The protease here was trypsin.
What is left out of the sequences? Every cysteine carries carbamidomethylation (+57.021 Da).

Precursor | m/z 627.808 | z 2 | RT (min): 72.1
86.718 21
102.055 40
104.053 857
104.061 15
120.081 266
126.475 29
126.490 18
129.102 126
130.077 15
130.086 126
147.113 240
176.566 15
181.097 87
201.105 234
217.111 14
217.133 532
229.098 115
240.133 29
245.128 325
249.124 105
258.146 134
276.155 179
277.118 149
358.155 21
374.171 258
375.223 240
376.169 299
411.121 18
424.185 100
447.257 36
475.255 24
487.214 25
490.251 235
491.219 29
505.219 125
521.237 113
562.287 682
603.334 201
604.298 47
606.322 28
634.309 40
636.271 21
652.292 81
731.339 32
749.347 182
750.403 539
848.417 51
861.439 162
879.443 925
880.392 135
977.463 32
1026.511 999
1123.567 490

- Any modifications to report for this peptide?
  No reportable modification.

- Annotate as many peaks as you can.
  102.055 immonium E
104.053 immonium M
120.081 immonium F
129.102 y1-H2O
130.086 y1-NH3
147.113 y1
201.105 a2
217.133 int. PF-CO
229.098 b2
245.128 int. PF
249.124 int. FE-CO
258.146 y2-H2O
276.155 y2
277.118 int. FE
358.155 b3-H2O
374.171 int. PFE
375.223 y3
376.169 b3
424.185 int. FEF
475.255 int. FLDV
490.251 y4
521.237 int. PFEF
562.287 y9^2
603.334 y5
749.347 int. PFEFLD
750.403 y6
861.439 y7-H2O
879.443 y7
880.392 b7
1026.511 y8
1123.567 y9

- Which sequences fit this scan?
  MPFEFLDVEK
Estimated confidence: 0.99